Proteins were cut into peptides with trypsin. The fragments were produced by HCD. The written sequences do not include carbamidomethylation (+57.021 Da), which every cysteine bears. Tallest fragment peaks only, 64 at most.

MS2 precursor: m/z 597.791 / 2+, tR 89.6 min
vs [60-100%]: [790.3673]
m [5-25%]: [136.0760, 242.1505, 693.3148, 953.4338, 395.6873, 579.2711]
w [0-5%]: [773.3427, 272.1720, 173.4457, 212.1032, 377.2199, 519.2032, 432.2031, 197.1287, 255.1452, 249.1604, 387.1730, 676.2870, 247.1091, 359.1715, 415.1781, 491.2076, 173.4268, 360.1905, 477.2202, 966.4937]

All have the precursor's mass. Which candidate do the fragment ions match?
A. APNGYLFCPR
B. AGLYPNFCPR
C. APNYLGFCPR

Answer: B (AGLYPNFCPR).

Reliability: very high
Ion assignments: 136.0760 (Y immonium), 212.1032 (int. PN), 242.1505 (b3), 255.1452 (y2-NH3), 272.1720 (y2), 359.1715 (int. PNF), 387.1730 (y6-NH3(2+)), 395.6873 (y6(2+)), 415.1781 (y3-NH3), 432.2031 (y3), 477.2202 (y7(2+)), 519.2032 (int. PNFC), 579.2711 (y4), 676.2870 (y5-NH3), 693.3148 (y5), 773.3427 (y6-NH3), 790.3673 (y6), 953.4338 (y7)